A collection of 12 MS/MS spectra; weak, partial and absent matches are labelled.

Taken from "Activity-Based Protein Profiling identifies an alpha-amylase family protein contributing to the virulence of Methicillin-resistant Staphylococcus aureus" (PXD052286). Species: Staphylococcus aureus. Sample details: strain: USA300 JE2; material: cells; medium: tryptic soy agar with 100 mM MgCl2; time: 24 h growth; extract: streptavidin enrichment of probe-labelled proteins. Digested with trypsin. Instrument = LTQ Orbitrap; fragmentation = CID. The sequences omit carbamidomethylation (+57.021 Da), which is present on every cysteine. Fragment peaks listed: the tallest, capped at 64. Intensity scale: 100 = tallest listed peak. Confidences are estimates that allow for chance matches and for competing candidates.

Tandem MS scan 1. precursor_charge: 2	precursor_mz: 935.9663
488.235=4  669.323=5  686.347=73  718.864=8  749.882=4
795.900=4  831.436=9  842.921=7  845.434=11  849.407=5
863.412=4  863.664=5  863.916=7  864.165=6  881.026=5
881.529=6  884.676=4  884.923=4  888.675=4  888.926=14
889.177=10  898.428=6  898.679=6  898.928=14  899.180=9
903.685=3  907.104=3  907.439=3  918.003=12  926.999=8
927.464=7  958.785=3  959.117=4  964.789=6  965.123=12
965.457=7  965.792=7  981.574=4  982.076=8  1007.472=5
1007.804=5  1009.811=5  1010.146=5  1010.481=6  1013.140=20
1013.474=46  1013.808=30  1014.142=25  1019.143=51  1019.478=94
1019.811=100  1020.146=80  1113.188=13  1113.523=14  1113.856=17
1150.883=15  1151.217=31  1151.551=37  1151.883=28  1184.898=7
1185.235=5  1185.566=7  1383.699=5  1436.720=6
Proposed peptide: FNVAILDNGYYLPEDK
How sure: 60%
Fragment ions: 927.464 (y7) | 1383.699 (b12) | 488.235 (y4)

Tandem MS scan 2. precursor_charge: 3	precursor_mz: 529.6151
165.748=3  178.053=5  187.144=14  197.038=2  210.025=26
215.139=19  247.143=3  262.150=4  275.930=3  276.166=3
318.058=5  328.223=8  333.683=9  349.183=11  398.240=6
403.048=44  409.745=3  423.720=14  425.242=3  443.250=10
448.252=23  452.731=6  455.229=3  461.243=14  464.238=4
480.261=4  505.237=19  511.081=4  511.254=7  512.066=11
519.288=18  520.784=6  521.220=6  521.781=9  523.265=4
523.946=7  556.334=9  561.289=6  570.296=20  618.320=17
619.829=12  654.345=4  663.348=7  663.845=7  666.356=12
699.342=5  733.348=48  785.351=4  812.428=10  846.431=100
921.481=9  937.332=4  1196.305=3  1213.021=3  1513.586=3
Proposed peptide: QVHLQSDIFAVSSR
How sure: 90%
Fragment ions: 448.252 (y4) | 570.296 (b10++) | 519.288 (y5) | 461.243 (b8++) | 666.356 (y6) | 619.829 (b11++) | 349.183 (y3) | 333.683 (y6++) | 921.481 (b8) | 663.845 (b12++ iso1) | 663.348 (b12++) | 452.731 (b8-NH3++) | 561.289 (b10-H2O++) | 654.345 (b12-H2O++) | 262.150 (y2)

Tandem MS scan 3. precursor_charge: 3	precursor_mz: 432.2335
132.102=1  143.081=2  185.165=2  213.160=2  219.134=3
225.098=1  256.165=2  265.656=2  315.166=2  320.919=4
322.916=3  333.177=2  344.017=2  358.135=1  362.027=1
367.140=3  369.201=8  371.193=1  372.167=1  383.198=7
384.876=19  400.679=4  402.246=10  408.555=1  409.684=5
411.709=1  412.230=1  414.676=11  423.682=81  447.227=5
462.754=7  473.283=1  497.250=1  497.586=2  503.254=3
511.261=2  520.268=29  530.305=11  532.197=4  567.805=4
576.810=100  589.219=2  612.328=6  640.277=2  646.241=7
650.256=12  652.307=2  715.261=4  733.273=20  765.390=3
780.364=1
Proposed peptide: AAIDTHGVGAGAVR
How sure: 99%
Fragment ions: 576.810 (y12++) | 520.268 (y11++) | 384.876 (y12+++) | 530.305 (y6) | 402.246 (y4) | 462.754 (y10++) | 383.198 (b8++) | 612.328 (y13++) | 447.227 (b10++) | 567.805 (y12-H2O++) | 765.390 (b8) | 143.081 (b2) | 265.656 (y6++) | 256.165 (b3) | 511.261 (b12++) | 408.555 (y13+++) | 371.193 (b4) | 473.283 (y5) | 411.709 (b9++) | 412.230 (y9++)

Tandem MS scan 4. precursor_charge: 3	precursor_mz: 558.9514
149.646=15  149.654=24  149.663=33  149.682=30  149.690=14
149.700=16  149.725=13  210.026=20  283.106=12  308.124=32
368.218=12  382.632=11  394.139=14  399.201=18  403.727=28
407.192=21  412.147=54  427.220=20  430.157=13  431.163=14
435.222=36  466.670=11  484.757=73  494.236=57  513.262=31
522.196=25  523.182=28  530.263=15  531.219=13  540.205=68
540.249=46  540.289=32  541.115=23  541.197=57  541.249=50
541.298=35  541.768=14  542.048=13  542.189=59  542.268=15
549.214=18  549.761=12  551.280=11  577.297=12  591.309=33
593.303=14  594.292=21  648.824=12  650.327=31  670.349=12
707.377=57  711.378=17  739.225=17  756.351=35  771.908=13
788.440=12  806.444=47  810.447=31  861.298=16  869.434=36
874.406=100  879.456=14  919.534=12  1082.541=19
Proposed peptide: IVNHWIDFGVDGFR
How sure: 90%
Fragment ions: 494.236 (y4) | 591.309 (b10++) | 650.327 (y6) | 513.262 (b8++) | 1082.541 (b9) | 399.201 (y7++) | 593.303 (y5) | 648.824 (b11++)

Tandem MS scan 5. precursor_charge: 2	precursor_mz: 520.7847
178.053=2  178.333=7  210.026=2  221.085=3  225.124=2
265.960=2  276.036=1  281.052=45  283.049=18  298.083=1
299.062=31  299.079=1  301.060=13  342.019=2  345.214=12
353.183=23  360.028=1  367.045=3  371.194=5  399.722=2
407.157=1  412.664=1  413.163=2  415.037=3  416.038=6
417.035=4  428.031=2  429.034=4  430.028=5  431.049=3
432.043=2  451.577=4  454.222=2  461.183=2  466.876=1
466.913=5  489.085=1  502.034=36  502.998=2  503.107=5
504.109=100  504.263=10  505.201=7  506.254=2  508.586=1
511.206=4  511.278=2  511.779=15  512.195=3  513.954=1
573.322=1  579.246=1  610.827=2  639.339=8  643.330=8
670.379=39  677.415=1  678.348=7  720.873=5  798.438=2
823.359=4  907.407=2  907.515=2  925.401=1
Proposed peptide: ELQPDIPTK
How sure: 99%
Fragment ions: 670.379 (y6) | 353.183 (b3-H2O) | 511.779 (parent-H2O++) | 345.214 (y3) | 678.348 (b6-H2O) | 371.194 (b3) | 798.438 (y7) | 225.124 (b2-H2O) | 399.722 (y7++) | 573.322 (y5)

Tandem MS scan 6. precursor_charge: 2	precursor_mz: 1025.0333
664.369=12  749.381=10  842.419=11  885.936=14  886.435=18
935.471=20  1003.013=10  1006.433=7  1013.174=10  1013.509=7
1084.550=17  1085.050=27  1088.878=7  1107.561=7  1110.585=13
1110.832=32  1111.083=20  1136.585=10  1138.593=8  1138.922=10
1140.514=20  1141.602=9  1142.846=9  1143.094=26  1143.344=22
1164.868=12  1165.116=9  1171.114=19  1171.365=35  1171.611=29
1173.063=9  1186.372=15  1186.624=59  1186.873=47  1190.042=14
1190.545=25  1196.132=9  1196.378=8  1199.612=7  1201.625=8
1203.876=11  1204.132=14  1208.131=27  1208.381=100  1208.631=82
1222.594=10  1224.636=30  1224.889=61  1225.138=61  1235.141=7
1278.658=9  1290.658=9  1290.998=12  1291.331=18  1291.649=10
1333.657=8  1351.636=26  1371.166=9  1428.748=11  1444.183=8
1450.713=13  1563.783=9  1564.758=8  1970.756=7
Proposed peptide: MQILLVEDDNTLFQELK
How sure: 90%
Fragment ions: 1351.636 (y11) | 1450.713 (y12) | 664.369 (y5) | 1222.594 (y10) | 1563.783 (y13) | 1107.561 (y9)

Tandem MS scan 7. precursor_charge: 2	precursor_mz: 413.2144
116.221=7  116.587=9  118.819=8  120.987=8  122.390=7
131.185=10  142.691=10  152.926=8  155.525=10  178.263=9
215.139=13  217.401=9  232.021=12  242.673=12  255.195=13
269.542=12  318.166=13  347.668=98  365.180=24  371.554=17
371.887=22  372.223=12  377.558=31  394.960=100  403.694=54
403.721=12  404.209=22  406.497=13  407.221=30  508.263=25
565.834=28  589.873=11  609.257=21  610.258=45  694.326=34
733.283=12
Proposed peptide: RHDVGEI
How sure: 35%
Fragment ions: 347.668 (b6++) | 694.326 (b6) | 508.263 (b4) | 404.209 (parent-H2O++) | 318.166 (y3)

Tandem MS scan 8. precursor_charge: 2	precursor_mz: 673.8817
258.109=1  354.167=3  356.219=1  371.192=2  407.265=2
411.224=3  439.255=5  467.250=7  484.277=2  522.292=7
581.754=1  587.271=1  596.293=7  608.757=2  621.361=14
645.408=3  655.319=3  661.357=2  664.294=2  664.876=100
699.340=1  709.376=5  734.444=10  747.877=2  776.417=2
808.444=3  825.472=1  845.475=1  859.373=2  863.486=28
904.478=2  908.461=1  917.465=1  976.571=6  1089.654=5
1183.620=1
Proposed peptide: QELIEIVDFLK
How sure: 99%
Fragment ions: 664.876 (parent-H2O++) | 863.486 (y7) | 621.361 (y5) | 734.444 (y6) | 467.250 (b4-NH3) | 522.292 (y4) | 596.293 (b5-NH3) | 976.571 (y8) | 709.376 (b6-NH3) | 1089.654 (y9) | 808.444 (b7-NH3) | 354.167 (b3-NH3) | 371.192 (b3) | 484.277 (b4) | 407.265 (y3) | 825.472 (b7) | 1183.620 (b10-NH3) | 845.475 (y7-H2O) | 258.109 (b2) | 356.219 (internal ELI)

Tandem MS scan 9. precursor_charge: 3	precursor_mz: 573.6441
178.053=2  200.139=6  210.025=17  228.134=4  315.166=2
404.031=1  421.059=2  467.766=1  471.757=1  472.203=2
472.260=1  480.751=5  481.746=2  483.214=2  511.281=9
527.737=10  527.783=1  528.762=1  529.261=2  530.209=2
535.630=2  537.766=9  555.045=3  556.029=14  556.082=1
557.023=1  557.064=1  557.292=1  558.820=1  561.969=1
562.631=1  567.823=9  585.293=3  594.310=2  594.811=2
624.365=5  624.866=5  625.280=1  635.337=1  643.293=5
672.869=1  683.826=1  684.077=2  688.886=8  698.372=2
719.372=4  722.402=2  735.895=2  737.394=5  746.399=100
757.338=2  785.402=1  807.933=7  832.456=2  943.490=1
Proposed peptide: NIDEIISQQHLVGPR
How sure: 90%
Fragment ions: 746.399 (y13++) | 511.281 (y9++) | 567.823 (y10++) | 688.886 (y12++) | 200.139 (a2) | 737.394 (y13-H2O++) | 624.866 (y11++ iso1) | 624.365 (y11++) | 228.134 (b2) | 585.293 (b5) | 698.372 (b6) | 472.203 (b4) | 315.166 (a3) | 535.630 (y14+++) | 467.766 (y8++) | 785.402 (b7) | 557.292 (a5) | 558.820 (y10-H2O++)

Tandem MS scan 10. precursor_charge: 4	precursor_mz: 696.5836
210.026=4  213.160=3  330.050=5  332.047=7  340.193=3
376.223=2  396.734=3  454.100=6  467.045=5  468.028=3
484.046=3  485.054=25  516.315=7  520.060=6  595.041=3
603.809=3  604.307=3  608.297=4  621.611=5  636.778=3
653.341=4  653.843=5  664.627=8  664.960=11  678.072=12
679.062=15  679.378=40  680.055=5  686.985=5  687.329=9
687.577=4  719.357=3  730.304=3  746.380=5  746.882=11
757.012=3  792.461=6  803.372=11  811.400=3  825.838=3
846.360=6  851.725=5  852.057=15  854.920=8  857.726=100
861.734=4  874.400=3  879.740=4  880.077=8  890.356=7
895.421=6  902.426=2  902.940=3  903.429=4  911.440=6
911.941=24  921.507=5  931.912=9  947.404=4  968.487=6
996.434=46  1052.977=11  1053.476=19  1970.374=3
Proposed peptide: VIYPVAHGEGHYYCTDEIYQQLK
How sure: 90%
Fragment ions: 857.726 (y21+++) | 996.434 (b17++) | 679.378 (y5) | 1053.476 (b18++ iso1) | 803.372 (y20+++) | 1052.977 (b18++) | 664.960 (b17+++ iso1) | 931.912 (b16++) | 880.077 (b22+++ iso1) | 664.627 (b17+++) | 516.315 (y4) | 895.421 (y22+++) | 792.461 (y6) | 921.507 (y7) | 621.611 (b16+++) | 879.740 (b22+++) | 874.400 (b15++) | 213.160 (b2) | 340.193 (y5++) | 396.734 (y6++) | 376.223 (b3)

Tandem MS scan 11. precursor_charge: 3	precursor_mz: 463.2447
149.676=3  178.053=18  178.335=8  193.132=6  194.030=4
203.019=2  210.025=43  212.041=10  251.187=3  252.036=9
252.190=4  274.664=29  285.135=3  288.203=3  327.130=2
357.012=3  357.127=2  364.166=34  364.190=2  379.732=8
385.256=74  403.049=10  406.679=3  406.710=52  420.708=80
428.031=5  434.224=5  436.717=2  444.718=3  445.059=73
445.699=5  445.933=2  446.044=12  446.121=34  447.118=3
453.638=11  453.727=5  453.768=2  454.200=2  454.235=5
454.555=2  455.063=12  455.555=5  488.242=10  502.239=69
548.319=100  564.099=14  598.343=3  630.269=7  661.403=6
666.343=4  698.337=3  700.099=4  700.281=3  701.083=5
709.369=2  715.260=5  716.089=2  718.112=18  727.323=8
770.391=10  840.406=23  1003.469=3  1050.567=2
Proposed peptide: MVHDFPIYPIR
How sure: 99%
Fragment ions: 548.319 (y4) | 420.708 (b7++) | 385.256 (y3) | 502.239 (b8++) | 364.166 (b6++) | 274.664 (y4++) | 840.406 (b7) | 727.323 (b6) | 379.732 (y6++) | 630.269 (b5) | 193.132 (y3++) | 661.403 (y5) | 1003.469 (b8) | 288.203 (y2)

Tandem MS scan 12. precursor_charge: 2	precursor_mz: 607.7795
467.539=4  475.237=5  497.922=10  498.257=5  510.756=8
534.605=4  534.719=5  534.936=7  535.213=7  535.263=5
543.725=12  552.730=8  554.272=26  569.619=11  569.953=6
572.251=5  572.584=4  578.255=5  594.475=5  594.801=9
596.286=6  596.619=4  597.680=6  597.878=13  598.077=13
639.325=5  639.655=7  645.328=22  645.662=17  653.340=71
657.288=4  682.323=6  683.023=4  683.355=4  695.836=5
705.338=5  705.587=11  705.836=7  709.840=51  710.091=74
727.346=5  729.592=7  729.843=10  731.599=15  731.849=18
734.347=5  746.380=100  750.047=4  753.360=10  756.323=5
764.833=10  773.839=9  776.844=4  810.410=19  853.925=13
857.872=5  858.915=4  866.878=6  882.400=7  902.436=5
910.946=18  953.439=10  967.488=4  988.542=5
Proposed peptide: FNAEAFEQMK
How sure: 90%
Fragment ions: 953.439 (y8) | 753.360 (y6) | 882.400 (y7) | 682.323 (y5)